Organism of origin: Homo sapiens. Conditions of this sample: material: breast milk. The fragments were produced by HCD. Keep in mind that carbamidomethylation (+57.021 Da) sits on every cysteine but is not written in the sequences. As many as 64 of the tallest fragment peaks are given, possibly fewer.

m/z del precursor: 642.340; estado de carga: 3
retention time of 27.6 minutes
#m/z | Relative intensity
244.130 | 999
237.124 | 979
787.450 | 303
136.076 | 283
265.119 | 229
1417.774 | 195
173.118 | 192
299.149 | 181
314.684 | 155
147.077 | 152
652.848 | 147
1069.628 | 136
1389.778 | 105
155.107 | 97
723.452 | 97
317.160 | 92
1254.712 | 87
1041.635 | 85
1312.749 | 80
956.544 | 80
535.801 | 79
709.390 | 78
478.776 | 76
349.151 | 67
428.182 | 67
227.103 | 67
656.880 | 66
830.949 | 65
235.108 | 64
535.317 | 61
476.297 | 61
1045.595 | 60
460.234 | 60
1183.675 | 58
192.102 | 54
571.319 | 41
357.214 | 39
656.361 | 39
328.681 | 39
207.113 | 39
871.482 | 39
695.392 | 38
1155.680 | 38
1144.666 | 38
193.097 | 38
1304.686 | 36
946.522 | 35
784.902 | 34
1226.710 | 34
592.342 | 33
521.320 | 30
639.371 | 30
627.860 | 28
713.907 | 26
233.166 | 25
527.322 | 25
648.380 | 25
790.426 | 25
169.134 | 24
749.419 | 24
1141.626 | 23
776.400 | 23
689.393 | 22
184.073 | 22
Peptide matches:
1. TYYANPAVVRPHAQIPQ, confident, 99%
PTMs: none | Elemental formula: C88H133N25O24 | Observed mass: 1923.998 Da | Order not shown by the fragments: T1-Y2, A4-N5, P6-A7, P11-Q14
Annotated peaks: [(136.08, "imm(Y)"), (147.08, "y1"), (207.11, "internal YA-28"), (227.10, "y2-17"), (235.11, "internal YA"), (237.12, "a2"), (244.13, "y2"), (265.12, "b2"), (349.15, "internal YAN"), (357.21, "y3"), (428.18, "b3"), (656.88, "y12^2+"), (749.42, "y14^2+"), (784.90, "b14^2+"), (790.43, "y7"), (830.95, "y15^2+"), (946.52, "y8"), (1045.60, "y9"), (1144.67, "y10"), (1312.75, "y12")]